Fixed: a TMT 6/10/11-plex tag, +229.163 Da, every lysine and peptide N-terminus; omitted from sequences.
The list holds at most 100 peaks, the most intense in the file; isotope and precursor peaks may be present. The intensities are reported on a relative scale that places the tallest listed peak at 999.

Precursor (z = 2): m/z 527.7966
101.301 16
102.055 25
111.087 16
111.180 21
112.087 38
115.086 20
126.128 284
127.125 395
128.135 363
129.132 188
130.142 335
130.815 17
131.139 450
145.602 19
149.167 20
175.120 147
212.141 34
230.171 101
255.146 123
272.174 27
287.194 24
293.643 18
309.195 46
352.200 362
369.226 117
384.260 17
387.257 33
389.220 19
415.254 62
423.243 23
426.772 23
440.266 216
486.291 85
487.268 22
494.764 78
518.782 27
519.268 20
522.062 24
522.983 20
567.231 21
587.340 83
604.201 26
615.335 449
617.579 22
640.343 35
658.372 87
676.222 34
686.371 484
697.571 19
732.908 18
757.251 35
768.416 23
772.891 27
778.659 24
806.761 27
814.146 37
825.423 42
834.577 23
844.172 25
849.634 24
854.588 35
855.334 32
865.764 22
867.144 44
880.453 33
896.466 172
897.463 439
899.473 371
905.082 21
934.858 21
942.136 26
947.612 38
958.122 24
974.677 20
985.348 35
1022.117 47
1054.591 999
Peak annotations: prec = 1054.591, b5 = 686.371, reporter ion = 131.139, b4 = 615.335, reporter ion = 127.125, reporter ion = 128.135, y3-NH3 = 352.200, reporter ion = 130.142, reporter ion = 126.128, y4 = 440.266, reporter ion = 129.132, y1 = 175.120, y2-NH3 = 255.146, y3 = 369.226, intact tag = 230.171, b3 = 486.291, a4 = 587.340, b2 = 415.254, imm. R-NH3 = 112.087, y6 = 640.343, a2 = 387.257, y2 = 272.174, b1 = 287.194, y4-NH3 = 423.243
Interpretation: GQAQ[Deamidated]APPR, 99%
Mods: deamidation on Q4 | Chemical formula: C42[13C]4H76N13[15N]O14 | Monoisotopic mass: 1053.5770 Da | From protein: Myelin-associated glycoprotein (Mag, P20917) | Position in protein: 478-485 | Organism: Mus musculus | Neutral mass: 1053.579 Da | Order not shown by the fragments: none

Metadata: Source species: Mus musculus. Experimental condition: material: brain myelin; mixed conditions: wild type and FA2H knockout at 6, 13 and 17 months. Digested with trypsin. Spectra were acquired on LTQ Orbitrap Velos. Note that fragments of known charge are reported as if singly charged.